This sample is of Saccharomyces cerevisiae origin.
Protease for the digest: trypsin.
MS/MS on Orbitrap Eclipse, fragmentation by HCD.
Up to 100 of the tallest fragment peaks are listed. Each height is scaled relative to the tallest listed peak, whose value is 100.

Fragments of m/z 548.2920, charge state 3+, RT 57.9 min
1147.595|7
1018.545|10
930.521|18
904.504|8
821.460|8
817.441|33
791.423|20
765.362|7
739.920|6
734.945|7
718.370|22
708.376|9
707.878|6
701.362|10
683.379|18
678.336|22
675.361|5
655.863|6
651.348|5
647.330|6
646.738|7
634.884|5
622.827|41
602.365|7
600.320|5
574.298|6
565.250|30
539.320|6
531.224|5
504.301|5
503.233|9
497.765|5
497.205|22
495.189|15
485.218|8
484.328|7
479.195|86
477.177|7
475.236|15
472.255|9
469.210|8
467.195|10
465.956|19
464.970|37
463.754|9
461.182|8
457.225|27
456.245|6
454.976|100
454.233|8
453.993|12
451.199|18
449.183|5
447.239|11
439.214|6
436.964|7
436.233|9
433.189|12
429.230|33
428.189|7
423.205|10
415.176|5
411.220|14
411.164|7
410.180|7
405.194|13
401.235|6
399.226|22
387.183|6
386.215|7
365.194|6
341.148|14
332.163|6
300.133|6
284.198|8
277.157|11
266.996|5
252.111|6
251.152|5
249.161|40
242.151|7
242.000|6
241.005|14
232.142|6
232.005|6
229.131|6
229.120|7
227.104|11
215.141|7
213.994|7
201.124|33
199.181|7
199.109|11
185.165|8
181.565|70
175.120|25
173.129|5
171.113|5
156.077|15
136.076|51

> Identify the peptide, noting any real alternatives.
{"DLK[+42.0106]PENILLHQSGH": 0.99}

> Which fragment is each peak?
| m/z | ion |
|---|---|
| 156.077 | y1 |
| 201.124 | a2 |
| 229.120 | b2 |
| 300.133 | y3 |
| 399.226 | b3 |
| 410.180 | y4-H2O |
| 411.164 | y4-NH3 |
| 428.189 | y4 |
| 472.255 | y12+++ |
| 565.250 | y5 |
| 574.298 | y10++ |
| 622.827 | y11++ |
| 678.336 | y6 |
| 707.878 | y12++ |
| 708.376 | y12++ M+1 |
| 791.423 | y7 |
| 904.504 | y8 |
| 1018.545 | y9 |
| 1147.595 | y10 |